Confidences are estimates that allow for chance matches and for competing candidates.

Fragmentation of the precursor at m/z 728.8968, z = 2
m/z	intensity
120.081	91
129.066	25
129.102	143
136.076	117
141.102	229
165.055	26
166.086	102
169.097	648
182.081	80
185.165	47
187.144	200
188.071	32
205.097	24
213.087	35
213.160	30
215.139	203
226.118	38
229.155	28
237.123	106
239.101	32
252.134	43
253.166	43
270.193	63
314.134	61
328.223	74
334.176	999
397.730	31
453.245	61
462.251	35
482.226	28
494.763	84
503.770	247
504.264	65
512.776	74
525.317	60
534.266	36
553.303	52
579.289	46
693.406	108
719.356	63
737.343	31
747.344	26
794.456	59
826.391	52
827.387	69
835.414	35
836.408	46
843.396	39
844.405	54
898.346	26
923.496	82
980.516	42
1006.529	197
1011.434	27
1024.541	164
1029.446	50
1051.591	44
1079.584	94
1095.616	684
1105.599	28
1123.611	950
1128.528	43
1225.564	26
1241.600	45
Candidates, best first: {"IRPASPATETVPAF": 0.99}
Modified residues: none
Elemental formula: C66H105N17O20
Organism: Homo sapiens
Neutral mass: 1455.779 Da
Order not shown by the fragments: I1-R2, P3-S5
Ion assignments: 166.09 [y1], 237.12 [y2], 334.18 [y3], 835.41 [y8], 270.19 [b2], 525.32 [b5], 693.41 [b7], 794.46 [b8], 397.73 [b8²⁺], 923.50 [b9], 462.25 [b9²⁺], 1024.54 [b10], 512.78 [b10²⁺], 1123.61 [b11], 253.17 [b2-NH3], 453.25 [b9-H2O²⁺], 1006.53 [b10-H2O], 503.77 [b10-H2O²⁺], 504.26 [b10-NH3²⁺], 1105.60 [b11-H2O], 553.30 [b11-H2O²⁺], 1095.62 [a11], 141.10 [internal PA-CO], 169.10 [internal PA], 120.08 [immonium F]

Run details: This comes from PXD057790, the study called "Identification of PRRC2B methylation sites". The sample was taken from Homo sapiens. The sample: strain: HEK 293T; extract: chymotrypsin digest. Digestion protease: chymotrypsin. MS instrument: Q Exactive | fragmentation: HCD.